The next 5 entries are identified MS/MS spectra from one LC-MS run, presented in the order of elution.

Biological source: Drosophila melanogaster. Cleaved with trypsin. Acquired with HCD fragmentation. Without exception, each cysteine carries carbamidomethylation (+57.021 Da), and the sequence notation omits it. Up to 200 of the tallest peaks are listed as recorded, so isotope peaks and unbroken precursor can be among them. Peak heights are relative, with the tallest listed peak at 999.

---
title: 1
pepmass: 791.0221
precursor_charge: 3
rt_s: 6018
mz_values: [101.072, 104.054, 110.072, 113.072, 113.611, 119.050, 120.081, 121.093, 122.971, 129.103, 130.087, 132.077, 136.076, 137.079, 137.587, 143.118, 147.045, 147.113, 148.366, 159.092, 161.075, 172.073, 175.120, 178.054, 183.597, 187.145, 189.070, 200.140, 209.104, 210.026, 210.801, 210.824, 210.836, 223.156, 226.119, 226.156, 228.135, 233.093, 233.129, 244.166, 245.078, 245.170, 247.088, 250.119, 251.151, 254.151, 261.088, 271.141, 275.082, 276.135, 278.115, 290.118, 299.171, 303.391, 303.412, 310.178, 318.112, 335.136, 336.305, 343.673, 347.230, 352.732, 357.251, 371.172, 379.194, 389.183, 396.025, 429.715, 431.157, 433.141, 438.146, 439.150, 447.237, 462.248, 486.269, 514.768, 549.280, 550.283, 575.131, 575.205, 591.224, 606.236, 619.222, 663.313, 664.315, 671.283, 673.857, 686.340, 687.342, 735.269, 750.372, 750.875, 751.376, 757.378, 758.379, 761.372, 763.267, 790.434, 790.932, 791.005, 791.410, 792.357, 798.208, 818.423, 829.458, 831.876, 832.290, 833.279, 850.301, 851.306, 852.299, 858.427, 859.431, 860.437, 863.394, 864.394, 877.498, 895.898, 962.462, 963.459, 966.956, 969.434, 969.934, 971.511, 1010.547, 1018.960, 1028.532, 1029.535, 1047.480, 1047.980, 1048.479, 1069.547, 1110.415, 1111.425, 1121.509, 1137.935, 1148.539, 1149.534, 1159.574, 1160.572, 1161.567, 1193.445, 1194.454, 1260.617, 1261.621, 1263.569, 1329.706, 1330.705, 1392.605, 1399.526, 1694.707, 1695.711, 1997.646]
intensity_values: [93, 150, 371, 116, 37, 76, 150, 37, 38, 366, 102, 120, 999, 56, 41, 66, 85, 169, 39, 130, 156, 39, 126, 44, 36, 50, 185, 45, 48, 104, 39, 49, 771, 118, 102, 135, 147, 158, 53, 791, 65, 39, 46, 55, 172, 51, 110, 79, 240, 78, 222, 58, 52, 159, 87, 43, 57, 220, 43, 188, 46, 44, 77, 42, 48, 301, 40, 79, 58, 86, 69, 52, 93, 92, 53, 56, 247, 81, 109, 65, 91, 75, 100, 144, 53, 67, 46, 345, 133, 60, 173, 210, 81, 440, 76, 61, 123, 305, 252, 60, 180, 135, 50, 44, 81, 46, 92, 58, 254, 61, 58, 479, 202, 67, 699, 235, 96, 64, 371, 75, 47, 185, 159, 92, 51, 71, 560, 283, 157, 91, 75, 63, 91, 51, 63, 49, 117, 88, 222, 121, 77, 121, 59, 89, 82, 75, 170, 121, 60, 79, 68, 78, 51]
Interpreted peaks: y1+ +R at 175.120; y3+ +TW at 462.248; y4+ +S at 549.280; y5+ +H at 686.340; y5++ at 343.673; y6+ +A at 757.378; y6++ at 379.194; y7+ +T at 858.427; y7++ at 429.715; y8+ +L at 971.511; y9+ +G at 1028.532; y9++ at 514.768; y10+ +M at 1159.574; y11+ +T at 1260.617; y17++ at 966.956; b2+ +NC at 275.082; b3+ +Y at 438.146; b4+ +H at 575.205; b6+ +GM at 763.267; b7+ +S at 850.301; b9+ +PY at 1110.415; b10++ +T at 606.236; b12+ +MG at 1399.526; b7-H2O+ at 832.290; b7-NH3+ at 833.279; b10-H2O+ at 1193.445; a2+ at 247.088; a6+ at 735.269; internal TMG at 290.118; immonium M at 104.054; immonium H at 110.072; immonium Y at 136.076; immonium W at 159.092; immonium Y iso1 at 137.079; y4+ iso1 at 550.283; y5+ iso1 at 687.342; y6+ iso1 at 758.379; b7+ iso1 at 851.306; y7+ iso1 at 859.431; y7+ iso2 at 860.437; y9+ iso1 at 1029.535; b9+ iso1 at 1111.425; y10+ iso1 at 1160.572; y10+ iso2 at 1161.567; b10-H2O+ iso1 at 1194.454; y11+ iso1 at 1261.621
Candidates:
* NCYHGMSPYTMGLTAHSTWR picked at isotope +1, 90%
Elemental formula: C102H148N30O30S3; Precursor neutral mass: 2370.044 Da (M+1 peak); Residues the ladder does not order: N1-C2, G5-M6, P8-Y9, T18-W19

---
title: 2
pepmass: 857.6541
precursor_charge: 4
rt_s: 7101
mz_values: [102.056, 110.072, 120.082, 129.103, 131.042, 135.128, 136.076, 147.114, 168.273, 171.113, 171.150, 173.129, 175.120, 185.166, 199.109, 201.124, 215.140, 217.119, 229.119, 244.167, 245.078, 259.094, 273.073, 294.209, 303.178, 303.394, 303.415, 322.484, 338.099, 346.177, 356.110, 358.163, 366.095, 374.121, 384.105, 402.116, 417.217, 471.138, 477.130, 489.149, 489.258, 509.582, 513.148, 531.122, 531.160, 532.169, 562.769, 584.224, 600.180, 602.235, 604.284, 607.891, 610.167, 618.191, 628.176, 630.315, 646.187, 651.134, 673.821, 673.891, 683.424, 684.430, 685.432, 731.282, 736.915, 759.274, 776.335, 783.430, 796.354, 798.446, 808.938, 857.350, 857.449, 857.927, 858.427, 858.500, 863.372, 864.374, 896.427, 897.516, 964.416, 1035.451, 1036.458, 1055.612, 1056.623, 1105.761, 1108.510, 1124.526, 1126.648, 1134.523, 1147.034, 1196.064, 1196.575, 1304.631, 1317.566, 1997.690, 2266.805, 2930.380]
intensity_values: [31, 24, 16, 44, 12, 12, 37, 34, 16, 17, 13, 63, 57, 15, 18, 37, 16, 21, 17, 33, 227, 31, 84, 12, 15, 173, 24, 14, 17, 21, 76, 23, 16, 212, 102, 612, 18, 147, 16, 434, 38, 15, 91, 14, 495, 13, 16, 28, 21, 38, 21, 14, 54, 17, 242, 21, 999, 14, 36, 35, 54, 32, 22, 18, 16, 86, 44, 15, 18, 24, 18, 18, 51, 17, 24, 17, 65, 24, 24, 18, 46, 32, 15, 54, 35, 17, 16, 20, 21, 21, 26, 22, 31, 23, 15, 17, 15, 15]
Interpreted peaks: y1+ +R at 175.120; y2+ +Q at 303.178; y3+ +W at 489.258; y4+ +D at 604.284; y6+ +GD at 776.335; y7+ +S at 863.372; y8+ +T at 964.416; y9+ +A at 1035.451; y10+ +V at 1134.523; y12+ +GL at 1304.631; b2+ +SL at 201.124; b8+ at 896.427; b10+ +LD at 1124.526; b10++ at 562.769; b22++ at 1196.064; a2+ at 173.129; immonium E at 102.056; immonium H at 110.072; y7+ iso1 at 864.374; y9+ iso1 at 1036.458; b22++ iso1 at 1196.575
Candidates:
* SLQAEHETLDASSCENVIHGLVATSGDDWQR picked at isotope +2, 85%
* other, 15%
Elemental formula: C142H221N43O54S; Precursor neutral mass: 3426.587 Da (M+2 peak); Residues the ladder does not order: S1-L2, Q3-T8, L9-D10, A11-H19, G20-L21, G26-D27

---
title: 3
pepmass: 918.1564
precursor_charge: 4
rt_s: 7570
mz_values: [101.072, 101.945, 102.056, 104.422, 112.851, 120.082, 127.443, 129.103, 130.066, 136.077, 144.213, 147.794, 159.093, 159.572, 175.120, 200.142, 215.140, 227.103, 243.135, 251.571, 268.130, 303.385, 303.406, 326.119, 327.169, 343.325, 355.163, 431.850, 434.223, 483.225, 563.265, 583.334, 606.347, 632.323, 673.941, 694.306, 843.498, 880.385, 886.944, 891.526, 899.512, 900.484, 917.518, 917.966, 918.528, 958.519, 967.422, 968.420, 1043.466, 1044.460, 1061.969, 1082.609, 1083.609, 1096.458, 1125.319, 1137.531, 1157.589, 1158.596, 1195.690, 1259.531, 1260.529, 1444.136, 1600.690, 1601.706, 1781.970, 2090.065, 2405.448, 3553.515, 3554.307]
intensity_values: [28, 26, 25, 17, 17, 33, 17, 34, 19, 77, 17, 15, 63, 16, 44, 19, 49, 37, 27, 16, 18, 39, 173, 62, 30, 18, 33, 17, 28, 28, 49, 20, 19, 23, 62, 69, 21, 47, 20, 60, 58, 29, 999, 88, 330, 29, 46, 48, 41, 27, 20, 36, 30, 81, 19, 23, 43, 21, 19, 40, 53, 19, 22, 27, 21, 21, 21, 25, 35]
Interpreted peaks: y1+ +R at 175.120; y3+ +QM at 434.223; y4+ +E at 563.265; y5+ +M at 694.306; y6+ +W at 880.385; y7+ +S at 967.422; y8+ +E at 1096.458; y9+ +Y at 1259.531; b2+ +LE at 243.135; b13+ at 1600.690; a2+ at 215.140; internal PQT at 327.169; internal QEP at 355.163; internal QEPQ at 483.225; immonium Q at 101.072; immonium E at 102.056; immonium Y at 136.077; immonium W at 159.093; y7+ iso1 at 968.420; y9+ iso1 at 1260.529; b13+ iso1 at 1601.706
Candidates:
* LEEGEPPQHYYQEPQTPEQQYESWMEQMR picked at isotope +2, 85%
* other, 15%
Elemental formula: C160H227N41O55S2; Precursor neutral mass: 3668.596 Da (M+2 peak); Residues the ladder does not order: L1-E2, E3-E13, P14-Q20, Q27-M28

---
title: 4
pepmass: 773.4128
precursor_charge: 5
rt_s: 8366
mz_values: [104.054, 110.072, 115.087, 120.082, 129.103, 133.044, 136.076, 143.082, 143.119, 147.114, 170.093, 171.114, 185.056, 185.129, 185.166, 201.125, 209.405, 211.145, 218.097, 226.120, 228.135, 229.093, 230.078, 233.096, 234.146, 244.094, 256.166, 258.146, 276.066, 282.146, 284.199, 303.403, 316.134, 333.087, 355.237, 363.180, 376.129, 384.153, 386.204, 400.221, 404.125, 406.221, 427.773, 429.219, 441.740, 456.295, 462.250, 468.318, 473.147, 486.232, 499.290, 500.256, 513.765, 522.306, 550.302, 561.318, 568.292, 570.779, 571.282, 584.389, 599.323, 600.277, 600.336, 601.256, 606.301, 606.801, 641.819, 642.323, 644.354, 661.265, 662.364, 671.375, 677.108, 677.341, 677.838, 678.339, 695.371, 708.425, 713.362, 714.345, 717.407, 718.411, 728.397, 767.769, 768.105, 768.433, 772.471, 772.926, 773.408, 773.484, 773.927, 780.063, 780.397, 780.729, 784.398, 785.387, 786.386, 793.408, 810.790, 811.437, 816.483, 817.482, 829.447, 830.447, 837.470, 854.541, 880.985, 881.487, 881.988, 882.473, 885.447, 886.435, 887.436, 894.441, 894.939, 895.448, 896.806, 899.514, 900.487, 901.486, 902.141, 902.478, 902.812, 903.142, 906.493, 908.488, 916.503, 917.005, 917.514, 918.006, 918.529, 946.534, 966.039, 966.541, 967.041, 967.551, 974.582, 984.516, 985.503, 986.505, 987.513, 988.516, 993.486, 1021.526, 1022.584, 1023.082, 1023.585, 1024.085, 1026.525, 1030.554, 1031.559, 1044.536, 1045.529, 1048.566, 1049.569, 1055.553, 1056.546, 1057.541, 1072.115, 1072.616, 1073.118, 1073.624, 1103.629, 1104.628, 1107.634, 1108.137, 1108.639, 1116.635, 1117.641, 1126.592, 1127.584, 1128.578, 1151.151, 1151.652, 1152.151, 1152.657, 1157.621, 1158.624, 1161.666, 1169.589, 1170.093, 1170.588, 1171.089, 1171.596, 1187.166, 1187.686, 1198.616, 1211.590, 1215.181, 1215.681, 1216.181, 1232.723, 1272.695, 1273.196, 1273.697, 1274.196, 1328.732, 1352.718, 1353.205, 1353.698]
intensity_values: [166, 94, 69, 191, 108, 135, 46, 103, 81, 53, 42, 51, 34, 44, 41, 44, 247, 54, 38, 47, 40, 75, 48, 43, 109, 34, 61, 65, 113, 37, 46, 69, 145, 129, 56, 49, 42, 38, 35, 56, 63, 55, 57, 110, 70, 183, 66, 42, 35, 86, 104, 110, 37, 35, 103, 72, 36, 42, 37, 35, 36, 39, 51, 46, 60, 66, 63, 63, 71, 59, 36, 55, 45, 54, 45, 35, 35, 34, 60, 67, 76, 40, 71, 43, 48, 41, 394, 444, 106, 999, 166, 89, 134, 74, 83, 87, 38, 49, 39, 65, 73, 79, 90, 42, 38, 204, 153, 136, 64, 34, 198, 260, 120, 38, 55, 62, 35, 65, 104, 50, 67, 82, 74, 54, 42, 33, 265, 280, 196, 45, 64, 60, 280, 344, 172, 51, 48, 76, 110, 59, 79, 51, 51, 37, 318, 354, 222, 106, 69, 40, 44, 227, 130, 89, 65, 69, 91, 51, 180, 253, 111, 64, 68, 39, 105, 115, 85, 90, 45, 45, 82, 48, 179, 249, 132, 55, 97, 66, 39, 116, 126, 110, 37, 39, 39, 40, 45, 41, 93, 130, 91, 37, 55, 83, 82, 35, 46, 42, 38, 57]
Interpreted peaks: y4+ at 456.295; y5+ +K at 584.389; y8+ +YNL at 974.582; y9+ +E at 1103.629; y12++ +ALK at 708.425; y14++ +EE at 837.470; y15++ +S at 880.985; y16++ +A at 916.503; y17++ +V at 966.039; y18++ +I at 1022.584; y19++ +V at 1072.115; y20++ +A at 1107.634; y21++ +S at 1151.151; y21+++ at 767.769; y23++ +GA at 1215.181; y24++ +D at 1272.695; y25++ +C at 1352.718; y25+++ at 902.141; b4+ at 400.221; b5+ +V at 499.290; b6+ +T at 600.336; b7+ +A at 671.375; b8+ +G at 728.397; b9+ +T at 829.447; b10+ +A at 900.487; b11+ +S at 987.513; b12+ +G at 1044.536; b13+ +I at 1157.621; b2-H2O+ at 226.120; b9-H2O+ at 811.437; b9-H2O++ at 406.221; b10-H2O+ at 882.473; b10-H2O++ at 441.740; b12-H2O+ at 1026.525; b12-H2O++ at 513.765; internal DGA at 244.094; internal GVV at 256.166; internal SGI at 258.146; internal AVI at 284.199; internal CDG at 333.087; internal CDGA at 404.125; immonium C(cam) at 133.044; immonium Y at 136.076; y21+++ iso1 at 768.105; y21+++ iso2 at 768.433; b9+ iso1 at 830.447; y15++ iso1 at 881.487; y15++ iso2 at 881.988; b10+ iso1 at 901.486; y25+++ iso1 at 902.478; y25+++ iso2 at 902.812; y25+++ iso3 at 903.142; y16++ iso1 at 917.005; y16++ iso2 at 917.514; y17++ iso1 at 966.541; y17++ iso2 at 967.041; y17++ iso3 at 967.551; b11+ iso1 at 988.516; y18++ iso1 at 1023.082; y18++ iso2 at 1023.585; y18++ iso3 at 1024.085; y19++ iso1 at 1072.616; y19++ iso2 at 1073.118; y19++ iso3 at 1073.624; y9+ iso1 at 1104.628; y20++ iso1 at 1108.137; y20++ iso2 at 1108.639; y21++ iso1 at 1151.652; y21++ iso2 at 1152.151; y21++ iso3 at 1152.657; b13+ iso1 at 1158.624; y23++ iso1 at 1215.681; y23++ iso2 at 1216.181; y24++ iso1 at 1273.196; y24++ iso2 at 1273.697; y24++ iso3 at 1274.196
Candidates:
* KN(+0.98)GVVTAGTASGICDGASAVIVASEEALKEYNLKPLAR picked at isotope +2, 90%
Elemental formula: C166H278N46O57S; Precursor neutral mass: 3862.028 Da (M+2 peak); Residues the ladder does not order: K1-V4, G16-A17, A27-K29, Y31-L33, P35-R38

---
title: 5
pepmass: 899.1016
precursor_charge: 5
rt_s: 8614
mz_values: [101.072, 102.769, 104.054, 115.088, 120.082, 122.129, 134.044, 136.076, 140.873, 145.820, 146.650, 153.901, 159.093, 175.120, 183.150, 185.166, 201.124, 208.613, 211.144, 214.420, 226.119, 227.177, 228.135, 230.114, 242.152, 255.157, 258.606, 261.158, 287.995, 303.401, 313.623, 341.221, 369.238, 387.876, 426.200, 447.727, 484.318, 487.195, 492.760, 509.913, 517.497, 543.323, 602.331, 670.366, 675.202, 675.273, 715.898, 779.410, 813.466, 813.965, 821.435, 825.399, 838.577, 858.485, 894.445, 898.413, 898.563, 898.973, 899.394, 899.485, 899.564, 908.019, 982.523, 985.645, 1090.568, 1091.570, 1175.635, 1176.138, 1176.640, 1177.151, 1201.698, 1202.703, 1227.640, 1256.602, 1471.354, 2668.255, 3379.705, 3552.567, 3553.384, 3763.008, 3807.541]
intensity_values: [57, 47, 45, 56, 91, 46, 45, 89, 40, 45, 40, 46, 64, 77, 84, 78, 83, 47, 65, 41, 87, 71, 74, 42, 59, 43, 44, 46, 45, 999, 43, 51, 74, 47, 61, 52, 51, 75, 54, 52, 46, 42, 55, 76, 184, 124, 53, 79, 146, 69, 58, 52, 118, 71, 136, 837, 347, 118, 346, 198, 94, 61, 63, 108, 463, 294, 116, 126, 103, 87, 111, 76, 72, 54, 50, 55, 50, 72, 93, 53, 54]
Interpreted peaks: y1+ +R at 175.120; y7+ at 894.445; y7++ at 447.727; y9+ +PV at 1090.568; y10++ +L at 602.331; y12++ +VQ at 715.898; y16++ at 908.019; b9++ at 492.760; b12++ +ELL at 670.366; b21++ at 1175.635; internal LVQ at 341.221; immonium Q at 101.072; y9+ iso1 at 1091.570; b21++ iso1 at 1176.138; b21++ iso2 at 1176.640; b21++ iso3 at 1177.151
Candidates:
* RLPASTTQEELLQLIADLNKDPQVTGILVQLPVPEHINER picked at isotope +3, 85%
* other, 15%
Elemental formula: C198H331N55O63; Precursor neutral mass: 4490.472 Da (M+3 peak); Residues the ladder does not order: R1-E9, E10-L12, Q13-D21, P22-V24, T25-L28, V29-Q30, P32-V33, P34-E39